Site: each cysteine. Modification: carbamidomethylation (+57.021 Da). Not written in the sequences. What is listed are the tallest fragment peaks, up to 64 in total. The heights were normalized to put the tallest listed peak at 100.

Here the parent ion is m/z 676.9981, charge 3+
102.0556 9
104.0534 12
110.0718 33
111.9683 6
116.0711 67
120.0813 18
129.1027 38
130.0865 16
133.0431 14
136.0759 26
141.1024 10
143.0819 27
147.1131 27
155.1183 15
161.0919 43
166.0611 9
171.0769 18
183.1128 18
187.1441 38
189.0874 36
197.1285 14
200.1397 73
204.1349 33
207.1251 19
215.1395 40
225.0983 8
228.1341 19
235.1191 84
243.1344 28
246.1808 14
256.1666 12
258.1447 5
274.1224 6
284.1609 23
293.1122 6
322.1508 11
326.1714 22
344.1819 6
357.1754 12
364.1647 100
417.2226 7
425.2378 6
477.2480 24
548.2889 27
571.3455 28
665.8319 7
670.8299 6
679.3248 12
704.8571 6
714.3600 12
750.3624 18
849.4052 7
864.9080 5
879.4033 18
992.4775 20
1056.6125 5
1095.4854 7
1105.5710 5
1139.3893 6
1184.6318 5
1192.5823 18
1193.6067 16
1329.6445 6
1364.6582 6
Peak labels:
ion	m/z
y1 +K	147.1131
y2 +G	204.1349
y3 +C	364.1647
y4 +I	477.2480
y5 +A	548.2889
y6 +M	679.3248
y7 +A	750.3624
y8 +E	879.4033
y9 +I	992.4775
y10 +I	1105.5710
y12 +HS	1329.6445
b2 +ST	189.0874
y1-H2O	129.1027
y1-NH3	130.0865
y13-H2O^2	704.8571
b2-H2O	171.0769
b3-H2O	284.1609
a2	161.0919
int(AMA)	274.1224
int(PHS)	322.1508
int(TIE-H2O)	326.1714
int(TIE)	344.1819
E immonium	102.0556
M immonium	104.0534
H immonium	110.0718
C(cam) immonium	133.0431
Candidate peptides:
* STIEGDPHSIIEAMAICGK [99%]
Mods: only the fixed ones
Molecular formula: C85H141N23O30S2
Bond coverage: 12 of 18
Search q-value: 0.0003
From protein: NADH dehydrogenase (Quinone) (TPE_0918, S6A890)
Protein positions: 197-215

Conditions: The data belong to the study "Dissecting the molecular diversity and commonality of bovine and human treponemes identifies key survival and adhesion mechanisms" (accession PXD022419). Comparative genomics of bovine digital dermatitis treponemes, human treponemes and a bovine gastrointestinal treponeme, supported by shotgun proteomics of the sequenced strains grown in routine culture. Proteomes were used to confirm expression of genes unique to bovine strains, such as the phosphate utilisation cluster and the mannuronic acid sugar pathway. Sample details: organism: Treponema pedis; material: cell pellet. The sample was digested using trypsin. Measured on Q Exactive.